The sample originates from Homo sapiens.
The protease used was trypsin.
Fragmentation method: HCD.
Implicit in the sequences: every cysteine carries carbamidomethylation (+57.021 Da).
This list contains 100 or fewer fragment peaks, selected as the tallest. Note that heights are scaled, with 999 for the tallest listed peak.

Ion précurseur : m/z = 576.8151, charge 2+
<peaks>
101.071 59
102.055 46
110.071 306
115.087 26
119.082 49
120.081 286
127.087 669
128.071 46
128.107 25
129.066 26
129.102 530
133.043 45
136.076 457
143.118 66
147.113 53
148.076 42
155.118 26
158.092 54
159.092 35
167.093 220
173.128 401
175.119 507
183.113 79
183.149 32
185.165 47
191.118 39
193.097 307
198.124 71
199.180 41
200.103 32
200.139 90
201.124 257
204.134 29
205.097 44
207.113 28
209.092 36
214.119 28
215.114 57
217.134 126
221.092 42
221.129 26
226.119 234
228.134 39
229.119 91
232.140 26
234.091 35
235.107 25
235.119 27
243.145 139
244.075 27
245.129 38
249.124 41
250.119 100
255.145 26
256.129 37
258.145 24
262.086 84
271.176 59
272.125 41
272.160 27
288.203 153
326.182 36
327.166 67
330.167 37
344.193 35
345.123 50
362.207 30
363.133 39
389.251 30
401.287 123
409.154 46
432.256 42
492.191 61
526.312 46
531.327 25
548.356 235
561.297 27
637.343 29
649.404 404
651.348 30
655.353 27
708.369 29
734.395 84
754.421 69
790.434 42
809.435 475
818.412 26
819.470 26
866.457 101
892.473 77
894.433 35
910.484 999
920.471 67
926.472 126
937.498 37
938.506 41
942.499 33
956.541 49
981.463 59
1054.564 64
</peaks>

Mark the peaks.
immonium F: 120.081
immonium C(cam): 133.043
y1-17: 158.092
y1: 175.119
b2-17: 226.119
b2: 243.145
y2-17: 271.176
y2: 288.203
b3-18: 326.182
b3-17: 327.166
b3: 344.193
int TCT-18: 345.123
int TFI: 362.207
int TCT: 363.133
y3: 401.287
int CTF: 409.154
y4-17: 531.327
y4: 548.356
y5: 649.404
y6: 809.435
y7-18: 892.473
y7: 910.484

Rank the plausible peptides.
[Carbamyl]-AKTCTFILR
Match confidence: 99%

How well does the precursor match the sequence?
Against the calculated m/z of 576.8133, the error is +3.1 ppm.